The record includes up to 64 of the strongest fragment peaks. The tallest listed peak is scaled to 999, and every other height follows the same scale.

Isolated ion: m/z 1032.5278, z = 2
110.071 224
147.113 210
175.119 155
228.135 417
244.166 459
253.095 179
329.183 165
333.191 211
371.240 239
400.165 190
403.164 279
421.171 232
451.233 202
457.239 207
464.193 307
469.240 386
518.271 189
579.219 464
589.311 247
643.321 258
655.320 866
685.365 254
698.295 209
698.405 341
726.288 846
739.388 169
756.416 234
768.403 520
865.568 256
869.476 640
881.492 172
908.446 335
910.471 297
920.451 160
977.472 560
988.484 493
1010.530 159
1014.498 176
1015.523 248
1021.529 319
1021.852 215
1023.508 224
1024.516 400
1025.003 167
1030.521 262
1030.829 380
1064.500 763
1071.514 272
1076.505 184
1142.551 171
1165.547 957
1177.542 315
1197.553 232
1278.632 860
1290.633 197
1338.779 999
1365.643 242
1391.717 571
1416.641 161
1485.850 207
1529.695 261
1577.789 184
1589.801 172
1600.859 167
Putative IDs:
1) YYHDFPVYNPALLNLPK (90%)
Chemical formula: C101H142N22O25; Precursor mass error: -5.1 ppm; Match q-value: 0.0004; Protein match: Vang-like protein 2 (Vangl2, P84889); Location: 279-295; Taxon: Rattus norvegicus; Measured neutral mass: 2063.041 Da; Stretches of unproven order: P6-L15
Peak annotations: 110.071: immonium H, 147.113: y1, 244.166: y2, 400.165: internal HDF, 464.193: b3, 579.219: b4, 698.295: a5, 726.288: b5, 869.476: y15^2, 1338.779: y12, 1485.850: y13, 1600.859: y14

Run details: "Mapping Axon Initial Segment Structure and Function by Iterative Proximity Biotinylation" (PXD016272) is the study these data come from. Material from Rattus norvegicus was analysed. Protease: trypsin. The peptide ions were fragmented by HCD.